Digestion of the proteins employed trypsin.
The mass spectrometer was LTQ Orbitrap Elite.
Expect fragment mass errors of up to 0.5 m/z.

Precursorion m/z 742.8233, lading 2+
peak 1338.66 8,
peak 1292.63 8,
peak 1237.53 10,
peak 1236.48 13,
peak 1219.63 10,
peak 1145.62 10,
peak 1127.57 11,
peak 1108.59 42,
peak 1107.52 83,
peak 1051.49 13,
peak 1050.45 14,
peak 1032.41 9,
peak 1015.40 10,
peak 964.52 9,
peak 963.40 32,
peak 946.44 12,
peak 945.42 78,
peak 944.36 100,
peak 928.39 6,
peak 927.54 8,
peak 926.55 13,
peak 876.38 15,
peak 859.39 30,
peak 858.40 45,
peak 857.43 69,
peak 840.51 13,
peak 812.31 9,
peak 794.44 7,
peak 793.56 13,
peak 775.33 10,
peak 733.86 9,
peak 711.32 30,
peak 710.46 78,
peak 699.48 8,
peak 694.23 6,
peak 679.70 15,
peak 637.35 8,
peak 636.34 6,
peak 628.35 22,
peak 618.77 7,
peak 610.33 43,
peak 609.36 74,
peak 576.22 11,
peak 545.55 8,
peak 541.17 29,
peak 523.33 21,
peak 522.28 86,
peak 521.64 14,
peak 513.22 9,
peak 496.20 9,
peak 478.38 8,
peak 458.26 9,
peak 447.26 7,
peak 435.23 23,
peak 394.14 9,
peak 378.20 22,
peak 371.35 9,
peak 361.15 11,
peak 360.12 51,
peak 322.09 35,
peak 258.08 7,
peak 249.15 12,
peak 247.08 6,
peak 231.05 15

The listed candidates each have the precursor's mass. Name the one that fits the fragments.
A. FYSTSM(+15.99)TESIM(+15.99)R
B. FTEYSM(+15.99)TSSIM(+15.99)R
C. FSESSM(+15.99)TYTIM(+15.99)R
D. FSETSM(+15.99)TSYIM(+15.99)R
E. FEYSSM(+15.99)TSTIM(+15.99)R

Answer B: FTEYSM(+15.99)TSSIM(+15.99)R.

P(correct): 0.99
Peaks accounted for: 231.05: b2-H2O | 249.15: b2 | 322.09: y2 | 360.12: b3-H2O | 361.15: b3-H2O 13C | 378.20: b3 | 435.23: y3 | 513.22: a4 | 522.28: y4 | 541.17: b4 | 609.36: y5 | 618.77: y10^2 | 628.35: b5 | 710.46: y6 | 711.32: y6 13C | 733.86: prec-H2O^2 | 775.33: b6 | 857.43: y7 | 858.40: y7 13C | 876.38: b7 | 944.36: y8 | 963.40: b8 | 964.52: b8 13C | 1032.41: b9-H2O | 1050.45: b9 | 1107.52: y9 | 1108.59: y9 13C | 1236.48: y10 | 1237.53: y10 13C | 1292.63: b11-H2O